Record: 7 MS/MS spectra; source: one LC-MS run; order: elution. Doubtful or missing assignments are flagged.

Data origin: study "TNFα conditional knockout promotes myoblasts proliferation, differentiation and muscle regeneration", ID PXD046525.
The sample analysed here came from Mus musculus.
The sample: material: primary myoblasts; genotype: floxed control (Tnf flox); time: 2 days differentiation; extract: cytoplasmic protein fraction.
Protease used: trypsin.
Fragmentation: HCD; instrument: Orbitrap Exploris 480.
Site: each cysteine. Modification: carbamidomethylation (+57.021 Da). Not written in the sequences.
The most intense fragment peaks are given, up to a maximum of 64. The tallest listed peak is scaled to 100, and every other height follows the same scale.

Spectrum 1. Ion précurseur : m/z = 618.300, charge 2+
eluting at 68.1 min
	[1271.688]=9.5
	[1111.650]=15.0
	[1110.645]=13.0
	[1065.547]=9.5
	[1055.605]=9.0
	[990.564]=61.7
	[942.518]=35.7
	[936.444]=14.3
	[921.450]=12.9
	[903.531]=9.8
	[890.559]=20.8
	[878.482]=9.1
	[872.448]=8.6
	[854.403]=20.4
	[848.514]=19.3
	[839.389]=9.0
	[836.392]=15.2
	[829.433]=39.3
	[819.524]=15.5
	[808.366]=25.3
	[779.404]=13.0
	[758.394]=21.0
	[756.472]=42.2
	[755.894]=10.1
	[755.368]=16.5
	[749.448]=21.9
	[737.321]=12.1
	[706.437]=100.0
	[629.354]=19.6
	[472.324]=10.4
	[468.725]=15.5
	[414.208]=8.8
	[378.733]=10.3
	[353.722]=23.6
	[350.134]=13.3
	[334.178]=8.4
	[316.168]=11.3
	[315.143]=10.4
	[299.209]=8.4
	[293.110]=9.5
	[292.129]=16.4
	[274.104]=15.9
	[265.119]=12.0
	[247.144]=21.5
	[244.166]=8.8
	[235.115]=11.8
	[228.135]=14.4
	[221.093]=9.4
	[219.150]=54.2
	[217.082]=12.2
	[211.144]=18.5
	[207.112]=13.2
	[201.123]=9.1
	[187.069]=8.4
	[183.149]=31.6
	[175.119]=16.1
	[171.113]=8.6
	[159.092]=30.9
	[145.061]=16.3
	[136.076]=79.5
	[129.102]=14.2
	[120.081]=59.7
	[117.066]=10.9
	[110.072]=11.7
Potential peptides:
#1 GAWLGMN[Deamidated]FNPK 0.20
#2 GAWLGMNFN[Deamidated]PK 0.05
Precursor neutral mass: 1234.585 Da
What each peak is (top candidate):
	[1271.688]=9.5 (?)
	[1111.650]=15.0 (?)
	[1110.645]=13.0 (?)
	[1065.547]=9.5 (?)
	[1055.605]=9.0 (?)
	[990.564]=61.7 (?)
	[942.518]=35.7 (?)
	[936.444]=14.3 (?)
	[921.450]=12.9 (y8)
	[903.531]=9.8 (?)
	[890.559]=20.8 (?)
	[878.482]=9.1 (?)
	[872.448]=8.6 (?)
	[854.403]=20.4 (?)
	[848.514]=19.3 (?)
	[839.389]=9.0 (?)
	[836.392]=15.2 (?)
	[829.433]=39.3 (?)
	[819.524]=15.5 (?)
	[808.366]=25.3 (y7)
	[779.404]=13.0 (?)
	[758.394]=21.0 (?)
	[756.472]=42.2 (?)
	[755.894]=10.1 (?)
	[755.368]=16.5 (?)
	[749.448]=21.9 (?)
	[737.321]=12.1 (?)
	[706.437]=100.0 (?)
	[629.354]=19.6 (?)
	[472.324]=10.4 (?)
	[468.725]=15.5 (?)
	[414.208]=8.8 (?)
	[378.733]=10.3 (?)
	[353.722]=23.6 (?)
	[350.134]=13.3 (?)
	[334.178]=8.4 (?)
	[316.168]=11.3 (?)
	[315.143]=10.4 (b3)
	[299.209]=8.4 (?)
	[293.110]=9.5 (?)
	[292.129]=16.4 (?)
	[274.104]=15.9 (?)
	[265.119]=12.0 (?)
	[247.144]=21.5 (?)
	[244.166]=8.8 (y2)
	[235.115]=11.8 (?)
	[228.135]=14.4 (?)
	[221.093]=9.4 (?)
	[219.150]=54.2 (?)
	[217.082]=12.2 (?)
	[211.144]=18.5 (?)
	[207.112]=13.2 (?)
	[201.123]=9.1 (?)
	[187.069]=8.4 (?)
	[183.149]=31.6 (?)
	[175.119]=16.1 (?)
	[171.113]=8.6 (?)
	[159.092]=30.9 (immonium W)
	[145.061]=16.3 (?)
	[136.076]=79.5 (?)
	[129.102]=14.2 (y1-H2O)
	[120.081]=59.7 (immonium F)
	[117.066]=10.9 (?)
	[110.072]=11.7 (?)

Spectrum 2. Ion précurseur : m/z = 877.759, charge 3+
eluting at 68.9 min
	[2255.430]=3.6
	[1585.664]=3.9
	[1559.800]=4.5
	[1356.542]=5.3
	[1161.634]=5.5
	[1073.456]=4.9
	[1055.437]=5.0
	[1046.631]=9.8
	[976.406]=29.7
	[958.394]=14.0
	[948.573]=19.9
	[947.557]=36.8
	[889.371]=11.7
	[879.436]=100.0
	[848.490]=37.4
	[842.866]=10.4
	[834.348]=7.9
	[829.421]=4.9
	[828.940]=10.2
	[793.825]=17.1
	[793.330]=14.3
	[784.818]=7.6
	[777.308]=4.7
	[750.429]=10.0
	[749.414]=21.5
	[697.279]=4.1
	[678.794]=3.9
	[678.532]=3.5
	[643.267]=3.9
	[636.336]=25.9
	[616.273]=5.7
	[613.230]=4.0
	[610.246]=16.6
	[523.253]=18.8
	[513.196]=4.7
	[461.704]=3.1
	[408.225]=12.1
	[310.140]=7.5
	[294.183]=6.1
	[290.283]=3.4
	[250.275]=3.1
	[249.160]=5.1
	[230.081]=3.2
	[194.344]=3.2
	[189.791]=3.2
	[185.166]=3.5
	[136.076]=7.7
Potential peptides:
#1 IYSHDGTDSPPDANDVVVILN[Deamidated]NFK 0.95
Bonds covered: 14 of 23
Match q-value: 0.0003
Precursor neutral mass: 2630.255 Da
Order taken from the database: I1-D5, G6-D8, P11-D12, N14-D15, F23-K24
What each peak is:
	[2255.430]=3.6 (?)
	[1585.664]=3.9 (b15)
	[1559.800]=4.5 (?)
	[1356.542]=5.3 (?)
	[1161.634]=5.5 (?)
	[1073.456]=4.9 (b10)
	[1055.437]=5.0 (b10-H2O)
	[1046.631]=9.8 (y9)
	[976.406]=29.7 (b9)
	[958.394]=14.0 (b9-H2O)
	[948.573]=19.9 (?)
	[947.557]=36.8 (y8)
	[889.371]=11.7 (b8)
	[879.436]=100.0 (?)
	[848.490]=37.4 (y7)
	[842.866]=10.4 (b16(2+))
	[834.348]=7.9 (b16-NH3(2+))
	[829.421]=4.9 (?)
	[828.940]=10.2 (?)
	[793.825]=17.1 (b15(2+) iso1)
	[793.330]=14.3 (b15(2+))
	[784.818]=7.6 (b15-NH3(2+))
	[777.308]=4.7 (?)
	[750.429]=10.0 (?)
	[749.414]=21.5 (y6)
	[697.279]=4.1 (?)
	[678.794]=3.9 (b13(2+))
	[678.532]=3.5 (?)
	[643.267]=3.9 (b12(2+))
	[636.336]=25.9 (y5)
	[616.273]=5.7 (b5)
	[613.230]=4.0 (?)
	[610.246]=16.6 (internal PPDAND)
	[523.253]=18.8 (y4)
	[513.196]=4.7 (internal PDAND)
	[461.704]=3.1 (?)
	[408.225]=12.1 (y3)
	[310.140]=7.5 (internal PPD)
	[294.183]=6.1 (y2)
	[290.283]=3.4 (?)
	[250.275]=3.1 (?)
	[249.160]=5.1 (a2)
	[230.081]=3.2 (?)
	[194.344]=3.2 (?)
	[189.791]=3.2 (?)
	[185.166]=3.5 (?)
	[136.076]=7.7 (immonium Y)

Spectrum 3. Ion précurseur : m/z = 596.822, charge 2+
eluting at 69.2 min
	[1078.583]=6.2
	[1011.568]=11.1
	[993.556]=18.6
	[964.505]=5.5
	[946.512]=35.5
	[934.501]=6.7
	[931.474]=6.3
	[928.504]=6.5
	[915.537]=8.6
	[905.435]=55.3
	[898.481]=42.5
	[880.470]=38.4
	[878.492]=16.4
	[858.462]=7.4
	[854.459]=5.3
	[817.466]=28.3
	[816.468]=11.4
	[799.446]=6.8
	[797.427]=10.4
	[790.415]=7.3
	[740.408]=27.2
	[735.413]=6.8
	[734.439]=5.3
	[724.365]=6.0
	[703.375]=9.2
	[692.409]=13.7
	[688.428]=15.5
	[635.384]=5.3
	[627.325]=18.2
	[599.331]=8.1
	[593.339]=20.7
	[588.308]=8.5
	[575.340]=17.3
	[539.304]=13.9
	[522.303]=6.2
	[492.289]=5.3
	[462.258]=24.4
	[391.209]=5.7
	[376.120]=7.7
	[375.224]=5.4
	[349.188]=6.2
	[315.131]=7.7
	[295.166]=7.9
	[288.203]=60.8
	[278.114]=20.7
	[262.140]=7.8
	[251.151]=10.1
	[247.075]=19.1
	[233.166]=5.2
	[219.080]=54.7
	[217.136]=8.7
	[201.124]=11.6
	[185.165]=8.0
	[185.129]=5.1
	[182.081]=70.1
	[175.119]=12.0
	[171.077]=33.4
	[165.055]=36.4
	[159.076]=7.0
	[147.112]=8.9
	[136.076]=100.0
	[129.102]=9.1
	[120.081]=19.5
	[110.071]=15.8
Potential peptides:
#1 GGYVLHIGTIY 0.99
Bonds covered: 9 of 10
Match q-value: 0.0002
Precursor neutral mass: 1191.629 Da
Order taken from the database: none
What each peak is:
	[1078.583]=6.2 (y9)
	[1011.568]=11.1 (b10)
	[993.556]=18.6 (b10-H2O)
	[964.505]=5.5 (?)
	[946.512]=35.5 (?)
	[934.501]=6.7 (?)
	[931.474]=6.3 (?)
	[928.504]=6.5 (?)
	[915.537]=8.6 (y8)
	[905.435]=55.3 (?)
	[898.481]=42.5 (b9)
	[880.470]=38.4 (b9-H2O)
	[878.492]=16.4 (?)
	[858.462]=7.4 (?)
	[854.459]=5.3 (?)
	[817.466]=28.3 (?)
	[816.468]=11.4 (y7)
	[799.446]=6.8 (?)
	[797.427]=10.4 (b8)
	[790.415]=7.3 (?)
	[740.408]=27.2 (b7)
	[735.413]=6.8 (?)
	[734.439]=5.3 (?)
	[724.365]=6.0 (?)
	[703.375]=9.2 (y6)
	[692.409]=13.7 (?)
	[688.428]=15.5 (?)
	[635.384]=5.3 (?)
	[627.325]=18.2 (b6)
	[599.331]=8.1 (a6)
	[593.339]=20.7 (?)
	[588.308]=8.5 (precursor-NH3(2+))
	[575.340]=17.3 (?)
	[539.304]=13.9 (?)
	[522.303]=6.2 (?)
	[492.289]=5.3 (?)
	[462.258]=24.4 (?)
	[391.209]=5.7 (?)
	[376.120]=7.7 (?)
	[375.224]=5.4 (?)
	[349.188]=6.2 (?)
	[315.131]=7.7 (?)
	[295.166]=7.9 (y2)
	[288.203]=60.8 (?)
	[278.114]=20.7 (b3)
	[262.140]=7.8 (?)
	[251.151]=10.1 (?)
	[247.075]=19.1 (?)
	[233.166]=5.2 (?)
	[219.080]=54.7 (?)
	[217.136]=8.7 (?)
	[201.124]=11.6 (?)
	[185.165]=8.0 (?)
	[185.129]=5.1 (?)
	[182.081]=70.1 (y1)
	[175.119]=12.0 (?)
	[171.077]=33.4 (?)
	[165.055]=36.4 (?)
	[159.076]=7.0 (?)
	[147.112]=8.9 (?)
	[136.076]=100.0 (immonium Y)
	[129.102]=9.1 (?)
	[120.081]=19.5 (?)
	[110.071]=15.8 (immonium H)

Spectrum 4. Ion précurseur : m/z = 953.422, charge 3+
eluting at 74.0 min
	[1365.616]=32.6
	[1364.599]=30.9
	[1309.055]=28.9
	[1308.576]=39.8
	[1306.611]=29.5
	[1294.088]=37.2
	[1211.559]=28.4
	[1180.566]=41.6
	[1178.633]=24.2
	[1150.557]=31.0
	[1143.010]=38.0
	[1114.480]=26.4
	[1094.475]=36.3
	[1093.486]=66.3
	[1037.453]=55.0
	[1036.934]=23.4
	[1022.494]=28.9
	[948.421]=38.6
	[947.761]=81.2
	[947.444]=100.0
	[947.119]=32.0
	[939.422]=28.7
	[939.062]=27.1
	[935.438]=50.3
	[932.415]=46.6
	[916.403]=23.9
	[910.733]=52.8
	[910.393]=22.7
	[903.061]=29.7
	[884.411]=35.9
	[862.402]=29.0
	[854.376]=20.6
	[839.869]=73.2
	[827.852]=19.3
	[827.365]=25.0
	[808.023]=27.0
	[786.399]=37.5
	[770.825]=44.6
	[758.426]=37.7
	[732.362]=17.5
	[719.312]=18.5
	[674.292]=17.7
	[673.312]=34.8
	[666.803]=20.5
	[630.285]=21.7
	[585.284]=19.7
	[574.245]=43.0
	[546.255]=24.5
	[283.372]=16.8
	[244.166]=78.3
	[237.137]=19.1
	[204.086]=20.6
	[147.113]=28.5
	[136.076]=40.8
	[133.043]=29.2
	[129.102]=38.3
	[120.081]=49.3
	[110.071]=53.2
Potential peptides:
#1 LCYHVLGTDQSEDILCAEFPDEPK + a sodium ion in place of a proton (+21.982 Da) (site open) 0.40
Precursor neutral mass: 2857.244 Da
What each peak is:
	[1365.616]=32.6 (?)
	[1364.599]=30.9 (y23-NH3(2+))
	[1309.055]=28.9 (?)
	[1308.576]=39.8 (?)
	[1306.611]=29.5 (?)
	[1294.088]=37.2 (?)
	[1211.559]=28.4 (y21(2+))
	[1180.566]=41.6 (?)
	[1178.633]=24.2 (?)
	[1150.557]=31.0 (?)
	[1143.010]=38.0 (y20(2+))
	[1114.480]=26.4 (?)
	[1094.475]=36.3 (?)
	[1093.486]=66.3 (y19(2+))
	[1037.453]=55.0 (?)
	[1036.934]=23.4 (y18(2+))
	[1022.494]=28.9 (?)
	[948.421]=38.6 (?)
	[947.761]=81.2 (precursor-NH3(3+))
	[947.444]=100.0 (?)
	[947.119]=32.0 (?)
	[939.422]=28.7 (?)
	[939.062]=27.1 (?)
	[935.438]=50.3 (?)
	[932.415]=46.6 (?)
	[916.403]=23.9 (?)
	[910.733]=52.8 (?)
	[910.393]=22.7 (?)
	[903.061]=29.7 (?)
	[884.411]=35.9 (?)
	[862.402]=29.0 (?)
	[854.376]=20.6 (?)
	[839.869]=73.2 (?)
	[827.852]=19.3 (?)
	[827.365]=25.0 (b14(2+))
	[808.023]=27.0 (?)
	[786.399]=37.5 (b6)
	[770.825]=44.6 (b13(2+))
	[758.426]=37.7 (?)
	[732.362]=17.5 (y6)
	[719.312]=18.5 (?)
	[674.292]=17.7 (?)
	[673.312]=34.8 (b5)
	[666.803]=20.5 (?)
	[630.285]=21.7 (?)
	[585.284]=19.7 (y5)
	[574.245]=43.0 (b4)
	[546.255]=24.5 (a4)
	[283.372]=16.8 (?)
	[244.166]=78.3 (y2)
	[237.137]=19.1 (?)
	[204.086]=20.6 (?)
	[147.113]=28.5 (y1)
	[136.076]=40.8 (immonium Y)
	[133.043]=29.2 (immonium C(cam))
	[129.102]=38.3 (y1-H2O)
	[120.081]=49.3 (immonium F)
	[110.071]=53.2 (immonium H)

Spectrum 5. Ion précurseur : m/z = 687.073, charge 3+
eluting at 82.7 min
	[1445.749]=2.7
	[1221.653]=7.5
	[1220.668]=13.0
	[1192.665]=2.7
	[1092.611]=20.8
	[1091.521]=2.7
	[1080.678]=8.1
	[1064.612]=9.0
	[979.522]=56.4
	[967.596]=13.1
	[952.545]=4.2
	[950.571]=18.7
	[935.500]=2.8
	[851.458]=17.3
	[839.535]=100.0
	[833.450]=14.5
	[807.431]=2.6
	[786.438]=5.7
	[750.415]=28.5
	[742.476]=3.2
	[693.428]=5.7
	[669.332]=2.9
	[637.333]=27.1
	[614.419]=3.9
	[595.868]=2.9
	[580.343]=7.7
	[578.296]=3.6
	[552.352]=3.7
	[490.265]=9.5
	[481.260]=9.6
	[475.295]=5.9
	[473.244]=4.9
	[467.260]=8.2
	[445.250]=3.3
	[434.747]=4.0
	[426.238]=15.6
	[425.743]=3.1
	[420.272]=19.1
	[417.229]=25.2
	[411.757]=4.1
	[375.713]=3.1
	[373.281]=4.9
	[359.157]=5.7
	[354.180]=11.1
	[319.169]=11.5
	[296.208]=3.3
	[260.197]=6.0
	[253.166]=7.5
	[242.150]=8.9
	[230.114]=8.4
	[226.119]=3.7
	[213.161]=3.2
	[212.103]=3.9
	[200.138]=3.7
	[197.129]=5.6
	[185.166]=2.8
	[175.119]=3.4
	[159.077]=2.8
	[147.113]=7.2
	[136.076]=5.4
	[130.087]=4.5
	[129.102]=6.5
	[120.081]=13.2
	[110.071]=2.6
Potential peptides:
#1 [Delta:H(2)C(2)]-LRPEDITQIQPQQLLLK 0.80
Precursor neutral mass: 2058.197 Da
What each peak is:
	[1445.749]=2.7 (?)
	[1221.653]=7.5 (?)
	[1220.668]=13.0 (b10)
	[1192.665]=2.7 (a10)
	[1092.611]=20.8 (b9)
	[1091.521]=2.7 (?)
	[1080.678]=8.1 (y9)
	[1064.612]=9.0 (a9)
	[979.522]=56.4 (b8)
	[967.596]=13.1 (y8)
	[952.545]=4.2 (?)
	[950.571]=18.7 (y8-NH3)
	[935.500]=2.8 (?)
	[851.458]=17.3 (b7)
	[839.535]=100.0 (y7)
	[833.450]=14.5 (b7-H2O)
	[807.431]=2.6 (?)
	[786.438]=5.7 (?)
	[750.415]=28.5 (b6)
	[742.476]=3.2 (y6)
	[693.428]=5.7 (internal PQQLLL)
	[669.332]=2.9 (?)
	[637.333]=27.1 (b5)
	[614.419]=3.9 (y5)
	[595.868]=2.9 (?)
	[580.343]=7.7 (internal PQQLL)
	[578.296]=3.6 (?)
	[552.352]=3.7 (?)
	[490.265]=9.5 (b8(2+))
	[481.260]=9.6 (b8-H2O(2+))
	[475.295]=5.9 (?)
	[473.244]=4.9 (?)
	[467.260]=8.2 (internal QIQP)
	[445.250]=3.3 (?)
	[434.747]=4.0 (?)
	[426.238]=15.6 (b7(2+))
	[425.743]=3.1 (?)
	[420.272]=19.1 (y7(2+))
	[417.229]=25.2 (b7-H2O(2+))
	[411.757]=4.1 (y7-NH3(2+))
	[375.713]=3.1 (b6(2+))
	[373.281]=4.9 (y3)
	[359.157]=5.7 (?)
	[354.180]=11.1 (internal QPQ)
	[319.169]=11.5 (b5(2+))
	[296.208]=3.3 (b2)
	[260.197]=6.0 (y2)
	[253.166]=7.5 (?)
	[242.150]=8.9 (internal QI)
	[230.114]=8.4 (internal TQ)
	[226.119]=3.7 (internal QP)
	[213.161]=3.2 (?)
	[212.103]=3.9 (internal TQ-H2O)
	[200.138]=3.7 (?)
	[197.129]=5.6 (?)
	[185.166]=2.8 (?)
	[175.119]=3.4 (?)
	[159.077]=2.8 (?)
	[147.113]=7.2 (y1)
	[136.076]=5.4 (?)
	[130.087]=4.5 (y1-NH3)
	[129.102]=6.5 (y1-H2O)
	[120.081]=13.2 (?)
	[110.071]=2.6 (?)

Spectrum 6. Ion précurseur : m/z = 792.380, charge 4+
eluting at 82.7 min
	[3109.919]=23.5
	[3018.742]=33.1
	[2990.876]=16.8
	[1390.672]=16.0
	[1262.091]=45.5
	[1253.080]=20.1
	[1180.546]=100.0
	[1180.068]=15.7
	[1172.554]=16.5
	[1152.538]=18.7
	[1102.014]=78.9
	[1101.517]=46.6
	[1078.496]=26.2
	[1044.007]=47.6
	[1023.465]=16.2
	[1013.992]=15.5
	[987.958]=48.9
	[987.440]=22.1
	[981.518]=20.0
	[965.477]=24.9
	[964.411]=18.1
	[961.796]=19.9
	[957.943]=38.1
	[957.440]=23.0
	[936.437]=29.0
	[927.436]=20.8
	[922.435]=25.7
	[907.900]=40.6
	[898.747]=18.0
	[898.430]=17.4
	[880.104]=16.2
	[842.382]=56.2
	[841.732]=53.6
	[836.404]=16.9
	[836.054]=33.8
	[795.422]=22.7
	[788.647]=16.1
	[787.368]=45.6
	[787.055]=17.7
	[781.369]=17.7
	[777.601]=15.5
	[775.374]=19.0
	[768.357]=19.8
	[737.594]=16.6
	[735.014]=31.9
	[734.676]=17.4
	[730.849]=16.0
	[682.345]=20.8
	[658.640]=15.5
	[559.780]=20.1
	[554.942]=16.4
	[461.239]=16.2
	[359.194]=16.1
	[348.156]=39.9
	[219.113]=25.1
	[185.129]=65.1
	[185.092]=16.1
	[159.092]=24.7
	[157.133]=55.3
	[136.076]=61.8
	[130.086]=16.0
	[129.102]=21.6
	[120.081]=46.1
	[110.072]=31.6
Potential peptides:
#1 IATTSGLYGTN[Deamidated]LMEHTEIDHWLEFSATK 0.30
Precursor neutral mass: 3165.491 Da
What each peak is:
	[3109.919]=23.5 (?)
	[3018.742]=33.1 (?)
	[2990.876]=16.8 (?)
	[1390.672]=16.0 (y24(2+))
	[1262.091]=45.5 (y21(2+))
	[1253.080]=20.1 (y21-H2O(2+))
	[1180.546]=100.0 (y20(2+))
	[1180.068]=15.7 (?)
	[1172.554]=16.5 (?)
	[1152.538]=18.7 (?)
	[1102.014]=78.9 (y18(2+) iso1)
	[1101.517]=46.6 (y18(2+))
	[1078.496]=26.2 (?)
	[1044.007]=47.6 (y17(2+))
	[1023.465]=16.2 (?)
	[1013.992]=15.5 (?)
	[987.958]=48.9 (?)
	[987.440]=22.1 (y16(2+))
	[981.518]=20.0 (y8)
	[965.477]=24.9 (b10)
	[964.411]=18.1 (?)
	[961.796]=19.9 (?)
	[957.943]=38.1 (?)
	[957.440]=23.0 (?)
	[936.437]=29.0 (?)
	[927.436]=20.8 (y24(3+))
	[922.435]=25.7 (?)
	[907.900]=40.6 (?)
	[898.747]=18.0 (?)
	[898.430]=17.4 (y23(3+))
	[880.104]=16.2 (?)
	[842.382]=56.2 (?)
	[841.732]=53.6 (y21(3+))
	[836.404]=16.9 (?)
	[836.054]=33.8 (?)
	[795.422]=22.7 (y7)
	[788.647]=16.1 (?)
	[787.368]=45.6 (y20(3+))
	[787.055]=17.7 (?)
	[781.369]=17.7 (?)
	[777.601]=15.5 (?)
	[775.374]=19.0 (?)
	[768.357]=19.8 (y19(3+))
	[737.594]=16.6 (?)
	[735.014]=31.9 (y18(3+) iso1)
	[734.676]=17.4 (y18(3+))
	[730.849]=16.0 (?)
	[682.345]=20.8 (y6)
	[658.640]=15.5 (y16(3+))
	[559.780]=20.1 (y9(2+))
	[554.942]=16.4 (?)
	[461.239]=16.2 (?)
	[359.194]=16.1 (internal TSGL)
	[348.156]=39.9 (?)
	[219.113]=25.1 (?)
	[185.129]=65.1 (b2)
	[185.092]=16.1 (?)
	[159.092]=24.7 (immonium W)
	[157.133]=55.3 (a2)
	[136.076]=61.8 (immonium Y)
	[130.086]=16.0 (y1-NH3)
	[129.102]=21.6 (y1-H2O)
	[120.081]=46.1 (immonium F)
	[110.072]=31.6 (immonium H)

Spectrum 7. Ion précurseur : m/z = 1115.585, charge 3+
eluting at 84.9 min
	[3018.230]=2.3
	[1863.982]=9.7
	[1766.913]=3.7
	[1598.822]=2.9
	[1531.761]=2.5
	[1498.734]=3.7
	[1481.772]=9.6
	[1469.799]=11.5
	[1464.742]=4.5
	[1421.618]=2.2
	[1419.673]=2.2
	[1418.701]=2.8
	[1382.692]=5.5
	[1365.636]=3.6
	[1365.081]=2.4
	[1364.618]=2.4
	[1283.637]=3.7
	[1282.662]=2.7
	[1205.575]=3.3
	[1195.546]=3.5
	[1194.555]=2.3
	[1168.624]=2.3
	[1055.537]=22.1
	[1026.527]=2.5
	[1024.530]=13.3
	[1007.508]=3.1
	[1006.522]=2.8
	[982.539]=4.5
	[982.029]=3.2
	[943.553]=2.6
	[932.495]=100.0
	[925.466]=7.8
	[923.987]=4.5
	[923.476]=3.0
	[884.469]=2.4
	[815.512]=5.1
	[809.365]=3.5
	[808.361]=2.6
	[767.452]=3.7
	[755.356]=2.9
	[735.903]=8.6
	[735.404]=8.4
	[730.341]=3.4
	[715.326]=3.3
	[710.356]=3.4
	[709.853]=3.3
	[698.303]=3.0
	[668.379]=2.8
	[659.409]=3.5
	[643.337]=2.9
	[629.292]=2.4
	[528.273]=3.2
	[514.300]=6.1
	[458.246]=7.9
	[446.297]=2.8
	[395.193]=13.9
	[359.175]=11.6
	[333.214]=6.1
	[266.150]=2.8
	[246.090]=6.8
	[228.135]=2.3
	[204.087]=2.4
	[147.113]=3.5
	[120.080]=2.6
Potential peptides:
#1 MNIVPIVNTN[Deamidated]DAVVPPAEPNSDLQGVNVISVK 0.85
#2 MNIVPIVN[Deamidated]TNDAVVPPAEPNSDLQGVNVISVK 0.05
Bonds covered: 17 of 31
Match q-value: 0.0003
Precursor neutral mass: 3343.733 Da
Order taken from the database: M1-N2, P5-I6, N8-T9, N10-A12, P16-A17, P19-L23, Q24-V26, N27-V28, S30-V31
What each peak is (top candidate):
	[3018.230]=2.3 (?)
	[1863.982]=9.7 (y18)
	[1766.913]=3.7 (y17)
	[1598.822]=2.9 (y15)
	[1531.761]=2.5 (?)
	[1498.734]=3.7 (?)
	[1481.772]=9.6 (b14)
	[1469.799]=11.5 (y14)
	[1464.742]=4.5 (b14-NH3)
	[1421.618]=2.2 (?)
	[1419.673]=2.2 (?)
	[1418.701]=2.8 (?)
	[1382.692]=5.5 (b13)
	[1365.636]=3.6 (?)
	[1365.081]=2.4 (?)
	[1364.618]=2.4 (?)
	[1283.637]=3.7 (b12)
	[1282.662]=2.7 (?)
	[1205.575]=3.3 (?)
	[1195.546]=3.5 (?)
	[1194.555]=2.3 (?)
	[1168.624]=2.3 (?)
	[1055.537]=22.1 (?)
	[1026.527]=2.5 (?)
	[1024.530]=13.3 (?)
	[1007.508]=3.1 (?)
	[1006.522]=2.8 (?)
	[982.539]=4.5 (b9)
	[982.029]=3.2 (y19(2+))
	[943.553]=2.6 (y9)
	[932.495]=100.0 (y18(2+))
	[925.466]=7.8 (?)
	[923.987]=4.5 (y18-NH3(2+))
	[923.476]=3.0 (?)
	[884.469]=2.4 (?)
	[815.512]=5.1 (?)
	[809.365]=3.5 (?)
	[808.361]=2.6 (?)
	[767.452]=3.7 (b7)
	[755.356]=2.9 (?)
	[735.903]=8.6 (y14(2+) iso1)
	[735.404]=8.4 (y14(2+))
	[730.341]=3.4 (?)
	[715.326]=3.3 (?)
	[710.356]=3.4 (?)
	[709.853]=3.3 (?)
	[698.303]=3.0 (?)
	[668.379]=2.8 (b6)
	[659.409]=3.5 (y6)
	[643.337]=2.9 (?)
	[629.292]=2.4 (?)
	[528.273]=3.2 (?)
	[514.300]=6.1 (?)
	[458.246]=7.9 (b4)
	[446.297]=2.8 (y4)
	[395.193]=13.9 (internal PPAE)
	[359.175]=11.6 (b3)
	[333.214]=6.1 (y3)
	[266.150]=2.8 (internal PPA)
	[246.090]=6.8 (b2)
	[228.135]=2.3 (internal NI)
	[204.087]=2.4 (?)
	[147.113]=3.5 (y1)
	[120.080]=2.6 (?)